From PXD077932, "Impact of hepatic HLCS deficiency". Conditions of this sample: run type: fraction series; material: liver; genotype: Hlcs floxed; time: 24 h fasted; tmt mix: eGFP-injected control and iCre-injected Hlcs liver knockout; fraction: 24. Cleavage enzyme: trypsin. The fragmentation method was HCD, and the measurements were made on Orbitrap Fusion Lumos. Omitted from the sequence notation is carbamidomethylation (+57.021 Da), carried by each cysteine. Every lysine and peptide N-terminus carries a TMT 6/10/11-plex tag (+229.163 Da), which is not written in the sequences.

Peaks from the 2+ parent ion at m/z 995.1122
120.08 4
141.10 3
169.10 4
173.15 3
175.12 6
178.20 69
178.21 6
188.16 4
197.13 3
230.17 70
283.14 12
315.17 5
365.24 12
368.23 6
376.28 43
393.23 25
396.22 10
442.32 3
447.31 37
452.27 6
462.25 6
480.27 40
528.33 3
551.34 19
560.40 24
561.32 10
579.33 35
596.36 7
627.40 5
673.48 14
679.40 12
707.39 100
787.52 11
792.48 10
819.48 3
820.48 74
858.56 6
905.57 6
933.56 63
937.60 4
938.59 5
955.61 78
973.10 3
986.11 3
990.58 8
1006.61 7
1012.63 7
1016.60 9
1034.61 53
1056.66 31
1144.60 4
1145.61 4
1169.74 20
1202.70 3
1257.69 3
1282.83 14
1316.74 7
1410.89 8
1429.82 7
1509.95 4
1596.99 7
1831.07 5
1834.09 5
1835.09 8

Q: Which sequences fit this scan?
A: YSVQLLTPANLLAK - 99%

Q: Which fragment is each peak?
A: 141.10 = internal-PA-CO, 169.10 = internal-PA, 230.17 = cleaved tag, 283.14 = internal-PAN, 315.17 = internal-SVQ, 365.24 = a1, 376.28 = y1, 393.23 = b1, 396.22 = internal-PANL, 447.31 = y2, 452.27 = a2, 462.25 = b2-H2O, 480.27 = b2, 551.34 = a3, 560.40 = y3, 561.32 = b3-H2O, 579.33 = b3, 673.48 = y4, 679.40 = a4, 707.39 = b4, 787.52 = y5, 792.48 = a5, 820.48 = b5, 858.56 = y6, 905.57 = a6, 933.56 = b6, 938.59 = y7-NH3, 955.61 = y7, 986.11 = parent-H2O^2, 1006.61 = a7, 1016.60 = b7-H2O, 1034.61 = b7, 1056.66 = y8, 1169.74 = y9, 1202.70 = b9, 1282.83 = y10, 1316.74 = b10, 1410.89 = y11, 1429.82 = b11, 1509.95 = y12, 1596.99 = y13

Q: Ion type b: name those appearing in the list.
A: b1, b2, b3, b4, b5, b6, b7, b9, b10 and b11.